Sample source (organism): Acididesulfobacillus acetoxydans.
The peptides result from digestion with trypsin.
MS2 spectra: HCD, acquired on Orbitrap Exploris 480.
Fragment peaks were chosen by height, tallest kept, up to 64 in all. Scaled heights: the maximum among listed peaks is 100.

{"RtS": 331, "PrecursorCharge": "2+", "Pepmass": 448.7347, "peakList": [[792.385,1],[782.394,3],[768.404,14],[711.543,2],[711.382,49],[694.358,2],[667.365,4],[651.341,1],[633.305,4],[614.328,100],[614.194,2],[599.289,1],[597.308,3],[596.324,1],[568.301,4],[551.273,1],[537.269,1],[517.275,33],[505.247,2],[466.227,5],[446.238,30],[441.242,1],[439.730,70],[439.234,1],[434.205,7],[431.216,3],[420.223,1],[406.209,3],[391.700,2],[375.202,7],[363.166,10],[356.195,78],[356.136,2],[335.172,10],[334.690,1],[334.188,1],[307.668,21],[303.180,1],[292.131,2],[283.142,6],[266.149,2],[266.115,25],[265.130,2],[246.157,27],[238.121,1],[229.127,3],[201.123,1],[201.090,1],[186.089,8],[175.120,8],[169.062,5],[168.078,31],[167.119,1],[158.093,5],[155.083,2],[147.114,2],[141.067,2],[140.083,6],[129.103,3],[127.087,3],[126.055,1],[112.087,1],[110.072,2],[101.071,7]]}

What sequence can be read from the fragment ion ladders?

With a charge of 2+, the precursor at m/z 448.7347 amounts to 895.455 Da as a neutral molecule.

From the C-terminus, the y series, with water plus one proton (19.018) as its origin:
y1 175.120: +156.102 = R
y2 246.157: +71.037 = A
y3 375.202: +129.045 = E
y4 446.238: +71.036 = A
y5 517.275: +71.037 = A
y6 614.328: +97.053 = P
y7 711.382: +97.054 = P
y8 768.404: +57.022 = G
Step from the last y ion to MH+: 128.06 = Q

b series, read from the N-terminus, beginning at a proton (1.007):
b2 186.089: +185.082 = a gap that fits A + N, or G + Q (order open)
b3 283.142: +97.053 = P

This spectrum was matched to QGPPAAEAR, which has a computed mass of 895.451 Da.

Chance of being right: 99%
Annotation:
y1 175.120
y2 246.157
y3 375.202
y4 446.238
y5 517.275
y6 614.328
y6 2+ 307.668
y7 711.382
y7 2+ 356.195
y8 768.404
b2 186.089
b3 283.142
y6-H2O 596.324
y7-NH3 694.358
b2-H2O 168.078
b2-NH3 169.062
b3-H2O 265.130
b3-NH3 266.115
b4-NH3 363.166
b5-NH3 434.205
b6-NH3 505.247
b7-H2O 633.305
a1 101.071
a2 158.093
parent-H2O 2+ 439.730
GP-CO internal 127.087
GP internal 155.083
PPA internal 266.149
PPAAEA internal 537.269
immonium R-NH3 112.087